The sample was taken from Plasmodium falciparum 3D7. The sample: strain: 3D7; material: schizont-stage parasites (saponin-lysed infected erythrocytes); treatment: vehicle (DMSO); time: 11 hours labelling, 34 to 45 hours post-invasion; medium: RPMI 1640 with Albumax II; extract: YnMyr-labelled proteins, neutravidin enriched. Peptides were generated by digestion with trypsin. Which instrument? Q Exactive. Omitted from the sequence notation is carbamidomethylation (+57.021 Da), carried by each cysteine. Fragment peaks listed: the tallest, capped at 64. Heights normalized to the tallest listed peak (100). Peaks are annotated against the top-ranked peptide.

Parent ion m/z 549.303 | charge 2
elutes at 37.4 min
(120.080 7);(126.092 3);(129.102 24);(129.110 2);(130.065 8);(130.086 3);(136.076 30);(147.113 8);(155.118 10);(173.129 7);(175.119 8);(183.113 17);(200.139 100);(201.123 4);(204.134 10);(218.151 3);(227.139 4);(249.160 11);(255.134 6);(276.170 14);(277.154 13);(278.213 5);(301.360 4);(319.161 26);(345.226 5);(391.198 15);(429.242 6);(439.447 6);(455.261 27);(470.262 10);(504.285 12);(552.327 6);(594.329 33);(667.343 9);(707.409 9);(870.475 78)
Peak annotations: 120.08 is Imm-F, 129.10 is y1-H2O+, 130.09 is y1-NH3+, 136.08 is Imm-Y, 147.11 is y1+, 200.14 is a2+, 204.13 is y2+, 249.16 is int IY-CO, 276.17 is int FK, 277.15 is int IY, 319.16 is y3+, 391.20 is b3+, 504.29 is b4+, 594.33 is y5+, 707.41 is y6+, 870.48 is y7+
ID: NIYIFKN[Deamidated]GK
Match confidence: almost certain
Also possible: none
Matched intensity: 72% | Bonds covered: 6 of 8 | Protein match: Alpha/beta hydrolase (PF3D7_1306200, Q8IEQ3) | Location: 427-435 | Order taken from the database: N1-I2, F5-K6